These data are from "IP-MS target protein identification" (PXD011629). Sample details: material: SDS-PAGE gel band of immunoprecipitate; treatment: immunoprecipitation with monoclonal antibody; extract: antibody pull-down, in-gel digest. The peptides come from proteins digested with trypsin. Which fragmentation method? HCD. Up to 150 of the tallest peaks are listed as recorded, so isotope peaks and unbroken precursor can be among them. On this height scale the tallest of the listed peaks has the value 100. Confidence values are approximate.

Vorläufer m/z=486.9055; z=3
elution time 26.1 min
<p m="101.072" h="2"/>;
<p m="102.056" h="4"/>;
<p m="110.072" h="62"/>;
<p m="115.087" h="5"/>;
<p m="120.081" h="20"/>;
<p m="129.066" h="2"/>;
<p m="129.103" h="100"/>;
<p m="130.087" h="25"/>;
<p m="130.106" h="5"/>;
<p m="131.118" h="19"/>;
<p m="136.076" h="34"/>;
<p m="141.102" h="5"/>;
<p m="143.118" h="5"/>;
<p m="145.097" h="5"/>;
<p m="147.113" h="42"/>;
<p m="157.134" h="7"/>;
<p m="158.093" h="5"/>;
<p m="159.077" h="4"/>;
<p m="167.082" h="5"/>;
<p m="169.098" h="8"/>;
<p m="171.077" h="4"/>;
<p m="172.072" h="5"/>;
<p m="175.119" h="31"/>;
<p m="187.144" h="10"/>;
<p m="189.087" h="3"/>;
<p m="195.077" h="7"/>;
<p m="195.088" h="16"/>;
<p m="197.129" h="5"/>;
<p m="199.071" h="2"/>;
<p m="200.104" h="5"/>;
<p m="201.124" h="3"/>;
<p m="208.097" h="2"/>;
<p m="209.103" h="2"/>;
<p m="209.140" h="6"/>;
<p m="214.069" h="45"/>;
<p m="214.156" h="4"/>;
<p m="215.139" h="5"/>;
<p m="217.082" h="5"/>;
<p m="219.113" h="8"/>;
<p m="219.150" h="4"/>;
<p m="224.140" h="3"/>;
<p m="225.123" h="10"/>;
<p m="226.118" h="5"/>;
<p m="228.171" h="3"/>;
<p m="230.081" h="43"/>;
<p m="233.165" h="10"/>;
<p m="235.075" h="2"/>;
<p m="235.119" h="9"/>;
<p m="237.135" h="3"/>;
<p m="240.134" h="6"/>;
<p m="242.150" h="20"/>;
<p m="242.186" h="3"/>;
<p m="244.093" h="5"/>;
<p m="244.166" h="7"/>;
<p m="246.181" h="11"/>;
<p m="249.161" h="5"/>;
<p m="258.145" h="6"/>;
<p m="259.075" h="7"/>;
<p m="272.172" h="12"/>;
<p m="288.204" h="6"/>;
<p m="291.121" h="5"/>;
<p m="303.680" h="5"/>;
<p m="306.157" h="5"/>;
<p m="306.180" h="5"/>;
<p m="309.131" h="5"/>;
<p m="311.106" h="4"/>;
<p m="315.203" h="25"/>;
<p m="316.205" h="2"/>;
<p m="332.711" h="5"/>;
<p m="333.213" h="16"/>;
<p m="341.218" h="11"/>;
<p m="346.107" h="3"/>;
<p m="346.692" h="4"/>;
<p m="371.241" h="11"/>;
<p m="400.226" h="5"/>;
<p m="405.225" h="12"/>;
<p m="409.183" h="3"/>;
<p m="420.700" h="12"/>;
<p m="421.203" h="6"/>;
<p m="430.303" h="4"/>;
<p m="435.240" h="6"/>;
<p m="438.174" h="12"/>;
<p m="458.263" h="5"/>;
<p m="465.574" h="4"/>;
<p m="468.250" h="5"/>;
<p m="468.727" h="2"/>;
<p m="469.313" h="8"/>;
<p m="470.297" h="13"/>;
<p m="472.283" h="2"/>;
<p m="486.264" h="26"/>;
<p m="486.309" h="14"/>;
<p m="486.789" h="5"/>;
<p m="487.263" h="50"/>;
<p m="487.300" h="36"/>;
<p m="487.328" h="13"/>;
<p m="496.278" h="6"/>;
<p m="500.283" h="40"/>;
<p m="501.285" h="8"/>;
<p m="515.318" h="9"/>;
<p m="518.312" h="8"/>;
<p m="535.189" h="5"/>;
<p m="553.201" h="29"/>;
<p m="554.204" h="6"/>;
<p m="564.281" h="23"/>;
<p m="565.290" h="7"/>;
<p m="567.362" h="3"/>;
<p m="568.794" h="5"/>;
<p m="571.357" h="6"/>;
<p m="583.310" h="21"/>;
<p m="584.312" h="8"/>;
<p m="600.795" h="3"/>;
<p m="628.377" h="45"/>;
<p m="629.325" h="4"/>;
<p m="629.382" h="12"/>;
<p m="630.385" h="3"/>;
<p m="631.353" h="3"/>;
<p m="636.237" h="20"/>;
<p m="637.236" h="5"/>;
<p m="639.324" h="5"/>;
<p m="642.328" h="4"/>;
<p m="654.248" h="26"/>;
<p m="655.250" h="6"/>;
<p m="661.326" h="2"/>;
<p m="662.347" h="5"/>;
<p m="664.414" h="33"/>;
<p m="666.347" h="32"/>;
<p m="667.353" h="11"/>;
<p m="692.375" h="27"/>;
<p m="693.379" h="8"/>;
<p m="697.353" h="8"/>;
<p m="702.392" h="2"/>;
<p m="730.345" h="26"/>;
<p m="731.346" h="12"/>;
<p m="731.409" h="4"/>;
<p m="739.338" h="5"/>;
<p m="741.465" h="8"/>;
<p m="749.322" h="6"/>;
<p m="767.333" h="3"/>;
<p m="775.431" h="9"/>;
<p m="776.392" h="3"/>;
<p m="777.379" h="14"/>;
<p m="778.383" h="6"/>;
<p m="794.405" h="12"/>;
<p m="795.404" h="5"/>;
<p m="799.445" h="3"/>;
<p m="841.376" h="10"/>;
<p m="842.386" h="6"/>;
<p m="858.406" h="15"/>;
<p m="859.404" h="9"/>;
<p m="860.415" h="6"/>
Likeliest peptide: HGNEDTIKEM[+15.9949]LR
Reliability: very strong, 99%
Formula: C59H99N19O22S; Theoretical neutral mass: 1457.6933 Da; Matched intensity: 28%; Bonds covered: 11 of 11; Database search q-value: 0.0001; Protein: Pre-mRNA-splicing factor SYF1 (XAB2, Q9HCS7)
Fragment annotation:
imm(E): 102.06
imm(H): 110.07
y1-NH3: 158.09
y1: 175.12
b2: 195.09
y2: 288.20
b3-H2O: 291.12
b3: 309.13
y5 2+: 346.69
y3-CH4SO: 371.24
y3: 435.24
b4: 438.17
int. DTIK: 458.26
prec-CH4SO 3+: 465.57
y4-CH4SO: 500.28
y4-CH4SO isotope: 501.29
b5-H2O: 535.19
b5: 553.20
b5 isotope: 554.20
y4: 564.28
y5-CH4SO: 628.38
y11-CH4SO 2+: 629.33
y5-CH4SO isotope: 629.38
y5-CH4SO 2nd isotope: 630.39
b6-H2O: 636.24
b6-H2O isotope: 637.24
b6: 654.25
b6 isotope: 655.25
y11 2+: 661.33
y5: 692.38
y5 isotope: 693.38
a7: 739.34
y6-CH4SO: 741.47
b7-H2O: 749.32
b7: 767.33